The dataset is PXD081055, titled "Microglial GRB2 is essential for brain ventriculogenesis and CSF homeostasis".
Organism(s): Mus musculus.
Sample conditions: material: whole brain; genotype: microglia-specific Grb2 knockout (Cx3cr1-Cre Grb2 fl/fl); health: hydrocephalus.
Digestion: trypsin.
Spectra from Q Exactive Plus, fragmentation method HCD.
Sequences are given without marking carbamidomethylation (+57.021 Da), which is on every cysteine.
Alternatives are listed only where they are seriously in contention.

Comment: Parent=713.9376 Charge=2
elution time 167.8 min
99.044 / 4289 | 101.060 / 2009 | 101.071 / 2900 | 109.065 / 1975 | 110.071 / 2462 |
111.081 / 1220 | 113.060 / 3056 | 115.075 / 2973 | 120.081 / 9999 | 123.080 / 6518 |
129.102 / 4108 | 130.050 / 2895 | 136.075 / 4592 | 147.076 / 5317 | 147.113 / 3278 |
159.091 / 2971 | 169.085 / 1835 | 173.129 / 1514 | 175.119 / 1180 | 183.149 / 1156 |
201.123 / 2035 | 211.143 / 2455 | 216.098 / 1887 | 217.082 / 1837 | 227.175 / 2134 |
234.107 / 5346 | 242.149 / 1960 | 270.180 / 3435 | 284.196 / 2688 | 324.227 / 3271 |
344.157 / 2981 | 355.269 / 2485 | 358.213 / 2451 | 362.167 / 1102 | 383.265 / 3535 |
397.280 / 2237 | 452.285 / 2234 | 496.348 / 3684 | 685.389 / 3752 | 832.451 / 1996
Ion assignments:
y1: 147.08
y2: 234.11
y3: 362.17
y6: 685.39
y7: 832.45
b3: 270.18
b4: 383.27
b5: 496.35
y1-NH3: 130.05
y2-H2O: 216.10
y2-NH3: 217.08
y3-H2O: 344.16
a2: 129.10
a4: 355.27
int(PL-CO): 183.15
int(PL): 211.14
int(LL): 227.18
int(IQ): 242.15
int(GLL): 284.20
int(PLI): 324.23
int(FPL): 358.21
int(GLLL): 397.28
int(PLIQ): 452.29
immonium Q: 101.07
immonium F: 120.08
ID: VGLLLVFPLIQSQ
Conf.: confident
PTMs: none; Elemental formula: C69H115N15O17; Explained intensity: 65%; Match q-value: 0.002; Species: Mus musculus; Observed mass: 1425.861 Da; Termini: one end was not made by the enzyme; Residues whose order the peaks leave open: V1-L3, P8-I10